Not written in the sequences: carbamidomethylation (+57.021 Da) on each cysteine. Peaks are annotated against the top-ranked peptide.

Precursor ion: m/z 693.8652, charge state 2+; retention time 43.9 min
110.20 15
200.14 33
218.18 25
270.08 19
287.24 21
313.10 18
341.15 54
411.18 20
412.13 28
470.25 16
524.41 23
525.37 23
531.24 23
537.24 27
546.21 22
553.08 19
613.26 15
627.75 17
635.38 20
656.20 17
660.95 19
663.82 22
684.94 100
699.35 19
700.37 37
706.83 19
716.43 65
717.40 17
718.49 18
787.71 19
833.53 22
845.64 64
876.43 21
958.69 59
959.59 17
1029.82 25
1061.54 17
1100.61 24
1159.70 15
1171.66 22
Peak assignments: y2 +AK = 218.18, y5 +LAE = 531.24, y7 +GQ = 716.43, y8 +E = 845.64, y9 +L = 958.69, y10 +A = 1029.82, y11 +A = 1100.61, y12 +A = 1171.66, b3 +QSA = 287.24, y2-H2O = 200.14, y7-NH3 = 699.35, b3-NH3 = 270.08, b4-NH3 = 341.15, b5-H2O = 411.18, b5-NH3 = 412.13, b6-H2O = 524.41, precursor-H2O 2+ = 684.94, y7 13C = 717.40, y9 13C = 959.59
Suggested sequence: QSAAALEGQLAEAK
Conf.: 99%
Formula: C58H99N17O22 | Theoretical neutral mass: 1385.7151 Da | Precursor error: +0.6 ppm | Protein: Flagellar FliJ protein (fliJ, A0A1S1P7F6) | Position in protein: 76-89 | Species: Methylorubrum extorquens | Neutral mass: 1385.716 Da | Residues the ladder does not order: Q1-S2, G8-Q9, L10-E12, A13-K14

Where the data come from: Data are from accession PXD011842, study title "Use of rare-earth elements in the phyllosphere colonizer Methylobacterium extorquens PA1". The biological material was derived from Methylorubrum extorquens PA1. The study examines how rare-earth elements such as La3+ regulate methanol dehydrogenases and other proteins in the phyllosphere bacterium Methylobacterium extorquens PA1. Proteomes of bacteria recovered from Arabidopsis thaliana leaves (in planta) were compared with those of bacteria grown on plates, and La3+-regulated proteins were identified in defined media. Sample details: strain: PA1; material: bacterial cells. Proteins were proteolysed with trypsin. Fragmentation was carried out by HCD, with Orbitrap Fusion as the instrument. Fragments were measured at unit resolution, so match them within 0.5 m/z.